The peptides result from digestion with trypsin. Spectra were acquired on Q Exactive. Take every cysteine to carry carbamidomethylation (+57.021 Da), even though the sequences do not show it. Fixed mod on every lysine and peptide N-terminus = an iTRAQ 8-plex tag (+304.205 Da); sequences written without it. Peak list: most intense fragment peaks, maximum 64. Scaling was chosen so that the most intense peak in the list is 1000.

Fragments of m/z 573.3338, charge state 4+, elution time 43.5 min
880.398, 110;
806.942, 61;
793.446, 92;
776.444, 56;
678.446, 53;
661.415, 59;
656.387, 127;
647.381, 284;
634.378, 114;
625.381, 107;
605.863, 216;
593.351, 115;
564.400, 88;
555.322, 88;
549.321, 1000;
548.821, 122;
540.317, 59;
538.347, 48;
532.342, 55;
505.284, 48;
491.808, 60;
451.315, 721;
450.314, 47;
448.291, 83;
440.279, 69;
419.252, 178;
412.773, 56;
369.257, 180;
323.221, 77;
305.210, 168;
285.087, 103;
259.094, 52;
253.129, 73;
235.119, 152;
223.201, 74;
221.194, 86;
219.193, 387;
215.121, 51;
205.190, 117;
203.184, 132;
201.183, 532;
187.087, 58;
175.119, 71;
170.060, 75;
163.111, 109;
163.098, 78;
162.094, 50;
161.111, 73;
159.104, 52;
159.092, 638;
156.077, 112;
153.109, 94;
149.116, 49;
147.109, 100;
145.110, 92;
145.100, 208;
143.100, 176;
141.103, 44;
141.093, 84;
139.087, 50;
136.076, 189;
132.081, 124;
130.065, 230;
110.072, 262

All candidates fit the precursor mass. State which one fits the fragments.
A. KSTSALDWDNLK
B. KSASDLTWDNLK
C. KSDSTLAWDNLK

Choice B (KSASDLTWDNLK). Count the b and y ions that match: 7 for A, 11 for B and 7 for C.

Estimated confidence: almost certain, 99%
Fragment assignments:
imm W	159.09
whole tag	305.21
b1²⁺	369.26
b2²⁺	412.77
b3²⁺	448.29
y1	451.32
b4²⁺	491.81
b5-H2O²⁺	540.32
b5²⁺	549.32
y2	564.40
b6²⁺	605.86
b7-H2O²⁺	647.38
b7²⁺	656.39
y3-NH3	661.42
y3	678.45
y4-NH3	776.44
b9²⁺	806.94